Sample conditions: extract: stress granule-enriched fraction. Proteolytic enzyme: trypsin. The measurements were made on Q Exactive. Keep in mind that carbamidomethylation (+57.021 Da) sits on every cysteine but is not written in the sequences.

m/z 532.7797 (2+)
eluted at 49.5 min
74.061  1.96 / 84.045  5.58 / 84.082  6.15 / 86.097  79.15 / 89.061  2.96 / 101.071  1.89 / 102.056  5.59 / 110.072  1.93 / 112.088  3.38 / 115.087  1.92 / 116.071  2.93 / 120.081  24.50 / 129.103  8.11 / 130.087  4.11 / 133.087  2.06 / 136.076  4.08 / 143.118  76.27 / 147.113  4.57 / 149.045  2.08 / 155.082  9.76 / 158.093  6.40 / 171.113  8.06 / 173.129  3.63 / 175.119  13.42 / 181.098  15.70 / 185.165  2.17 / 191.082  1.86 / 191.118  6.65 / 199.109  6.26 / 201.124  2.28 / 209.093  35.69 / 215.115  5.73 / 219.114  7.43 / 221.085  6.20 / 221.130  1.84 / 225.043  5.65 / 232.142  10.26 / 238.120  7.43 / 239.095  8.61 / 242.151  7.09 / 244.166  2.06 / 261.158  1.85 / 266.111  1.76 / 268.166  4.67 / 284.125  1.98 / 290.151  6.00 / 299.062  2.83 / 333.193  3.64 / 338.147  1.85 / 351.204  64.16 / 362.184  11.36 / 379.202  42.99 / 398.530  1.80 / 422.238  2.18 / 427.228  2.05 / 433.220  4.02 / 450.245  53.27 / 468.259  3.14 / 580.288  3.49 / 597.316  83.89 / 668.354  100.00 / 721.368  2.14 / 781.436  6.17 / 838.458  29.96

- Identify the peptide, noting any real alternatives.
  1. EPGLAFAFGR: 99%

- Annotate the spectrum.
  {"y1": 175.119, "y2": 232.142, "y4": 450.245, "y5": 597.316, "y6": 668.354, "y7": 781.436, "y8": 838.458, "y9++": 468.259, "b3": 284.125, "y1-NH3": 158.093, "y2-NH3": 215.115, "y3-NH3": 362.184, "y4-NH3": 433.220, "y5-NH3": 580.288, "b2-H2O": 209.093, "b3-H2O": 266.111, "a1": 102.056, "a2": 199.109, "internal-GL-CO": 143.118, "internal-PG": 155.082, "internal-GL": 171.113, "internal-AF-CO": 191.118, "internal-AF": 219.114, "internal-GLA": 242.151, "internal-PGL": 268.166, "internal-AFA": 290.151, "immonium E-H2O": 84.045, "immonium L/I": 86.097, "immonium R-NH3": 112.088, "immonium F": 120.081}

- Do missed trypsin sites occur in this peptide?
  Missed cleavages: none.

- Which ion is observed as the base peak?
  The peak at m/z 668.354 is y6: the last 6 residues (AFAFGR), charge 1+.

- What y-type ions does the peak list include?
  y1, y2, y4, y5, y6, y7, y8 and y9.

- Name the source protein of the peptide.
  Peptidase A1 domain-containing protein (FUG_LOCUS296805, A0A4V6J9D1, Gibberella zeae), residues 179 to 188.